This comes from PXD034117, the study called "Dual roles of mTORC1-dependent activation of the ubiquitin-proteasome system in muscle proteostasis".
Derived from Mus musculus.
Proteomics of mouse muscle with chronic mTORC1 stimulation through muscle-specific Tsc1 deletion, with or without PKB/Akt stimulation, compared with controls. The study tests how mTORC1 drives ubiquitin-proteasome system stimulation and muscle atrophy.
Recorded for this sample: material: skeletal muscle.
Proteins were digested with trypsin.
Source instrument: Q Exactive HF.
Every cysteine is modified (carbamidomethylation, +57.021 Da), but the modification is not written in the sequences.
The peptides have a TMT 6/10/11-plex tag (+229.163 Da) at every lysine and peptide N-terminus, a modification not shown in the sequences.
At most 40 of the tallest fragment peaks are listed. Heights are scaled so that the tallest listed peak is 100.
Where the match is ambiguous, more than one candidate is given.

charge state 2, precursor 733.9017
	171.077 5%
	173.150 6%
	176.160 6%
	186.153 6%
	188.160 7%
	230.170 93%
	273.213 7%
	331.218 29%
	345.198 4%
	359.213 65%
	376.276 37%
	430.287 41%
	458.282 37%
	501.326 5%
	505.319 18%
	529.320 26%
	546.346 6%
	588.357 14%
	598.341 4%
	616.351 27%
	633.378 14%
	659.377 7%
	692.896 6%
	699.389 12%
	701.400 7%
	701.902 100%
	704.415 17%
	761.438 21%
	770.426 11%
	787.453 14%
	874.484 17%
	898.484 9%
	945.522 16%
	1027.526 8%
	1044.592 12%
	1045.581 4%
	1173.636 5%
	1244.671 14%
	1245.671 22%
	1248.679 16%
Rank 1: EVASM[+15.9949]AQEK
Certainty: confident, 99%
Mass error: +2.5 ppm
Protein match: 2-oxoisovalerate dehydrogenase subunit beta, mitochondrial (Bckdhb, Q6P3A8)
Peak identities:
whole tag: 230.170
a1: 331.218
b1: 359.213
y1: 376.276
a2: 430.287
b2: 458.282
a3: 501.326
y2: 505.319
b3: 529.320
a4: 588.357
b4-18: 598.341
b4: 616.351
y3: 633.378
b5-64: 699.389
precursor-64^2: 701.902
y4: 704.415
b6-64: 770.426
y5-64: 787.453
y6-64: 874.484
b7-64: 898.484
y7-64: 945.522
b8-64: 1027.526
y8-64: 1044.592